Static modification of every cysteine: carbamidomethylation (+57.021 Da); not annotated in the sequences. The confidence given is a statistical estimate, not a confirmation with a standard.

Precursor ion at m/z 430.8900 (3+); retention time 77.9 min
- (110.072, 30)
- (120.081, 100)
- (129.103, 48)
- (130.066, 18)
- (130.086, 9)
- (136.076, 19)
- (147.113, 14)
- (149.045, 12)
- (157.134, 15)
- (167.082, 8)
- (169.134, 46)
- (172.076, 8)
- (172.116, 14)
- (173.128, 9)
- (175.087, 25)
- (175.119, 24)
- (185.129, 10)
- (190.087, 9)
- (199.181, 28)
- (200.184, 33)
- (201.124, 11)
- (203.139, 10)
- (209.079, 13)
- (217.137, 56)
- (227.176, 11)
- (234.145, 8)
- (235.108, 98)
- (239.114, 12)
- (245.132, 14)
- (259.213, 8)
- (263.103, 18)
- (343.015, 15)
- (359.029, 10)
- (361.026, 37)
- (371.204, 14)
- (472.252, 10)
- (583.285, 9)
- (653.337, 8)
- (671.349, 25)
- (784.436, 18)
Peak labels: 110.072 -> immonium H, 120.081 -> immonium F, 129.103 -> y1-18, 130.086 -> y1-17, 147.113 -> y1, 157.134 -> internal LA-28, 185.129 -> internal LA, 217.137 -> internal LM-28, 234.145 -> y2, 235.108 -> a2, 239.114 -> internal TH, 245.132 -> internal LM, 263.103 -> b2, 371.204 -> y3, 472.252 -> y4, 583.285 -> y5-17, 653.337 -> y6-18, 671.349 -> y6, 784.436 -> y7
Call: DFLMLAQTHSK, 0.99
Theoretical neutral mass: 1289.6438 Da
Intensity explained: 58%
Bonds covered: 7 of 10
Source protein: Oxysterol-binding protein 1 (Osbp, Q3B7Z2)
Measured neutral mass: 1289.648 Da
Order taken from the database: D1-F2, L3-M4, A6-Q7

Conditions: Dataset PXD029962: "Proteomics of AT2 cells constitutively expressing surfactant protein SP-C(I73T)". Taxon: Mus musculus. Proteolysis: trypsin. Peptides were fragmented with HCD and the spectra were recorded on Q Exactive HF.